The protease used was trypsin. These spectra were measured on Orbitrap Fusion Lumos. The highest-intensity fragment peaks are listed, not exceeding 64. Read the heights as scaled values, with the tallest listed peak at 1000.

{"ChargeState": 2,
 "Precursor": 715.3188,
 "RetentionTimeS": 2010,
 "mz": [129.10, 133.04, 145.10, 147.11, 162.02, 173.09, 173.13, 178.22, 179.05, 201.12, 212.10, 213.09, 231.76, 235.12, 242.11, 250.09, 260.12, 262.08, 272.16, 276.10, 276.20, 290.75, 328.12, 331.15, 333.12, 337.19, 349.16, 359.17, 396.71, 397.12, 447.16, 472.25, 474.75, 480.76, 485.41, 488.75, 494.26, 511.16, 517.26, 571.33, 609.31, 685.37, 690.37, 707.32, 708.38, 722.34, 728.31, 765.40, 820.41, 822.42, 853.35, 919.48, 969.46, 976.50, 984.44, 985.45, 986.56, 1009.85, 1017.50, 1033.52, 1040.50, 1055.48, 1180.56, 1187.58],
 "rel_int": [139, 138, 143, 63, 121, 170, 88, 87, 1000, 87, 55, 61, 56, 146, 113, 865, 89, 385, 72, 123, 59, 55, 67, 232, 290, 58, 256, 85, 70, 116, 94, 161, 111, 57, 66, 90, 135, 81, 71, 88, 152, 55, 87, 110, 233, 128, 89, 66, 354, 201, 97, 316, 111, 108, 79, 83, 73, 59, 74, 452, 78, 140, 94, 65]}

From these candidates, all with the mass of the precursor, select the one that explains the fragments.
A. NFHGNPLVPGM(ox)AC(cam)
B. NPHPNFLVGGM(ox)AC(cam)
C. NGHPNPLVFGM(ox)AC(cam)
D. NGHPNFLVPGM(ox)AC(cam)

Choice B (NPHPNFLVGGM(ox)AC(cam)). Count the b and y ions that match: 8 for A, 15 for B, 8 for C and 8 for D.

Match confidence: almost certain
What each peak is: y1 at 179.05 | y2 at 250.09 | y3 at 397.12 | y5 at 511.16 | y9 at 984.44 | b2 at 212.10 | b3 at 349.16 | b6 at 707.32 | b7 at 820.41 | b8 at 919.48 | b9 at 976.50 | b9^2 at 488.75 | b10 at 1033.52 | b10^2 at 517.26 | b11 at 1180.56 | y3-CH4SO at 333.12 | y5-CH4SO at 447.16 | b3-H2O at 331.15 | internal PH at 235.12 | internal GGM(ox) at 262.08 | internal GM(ox)A at 276.10 | internal PNF at 359.17 | internal PNFL at 472.25 | internal PNFLV at 571.33 | imm. C(cam) at 133.04 | y9 isotope at 985.45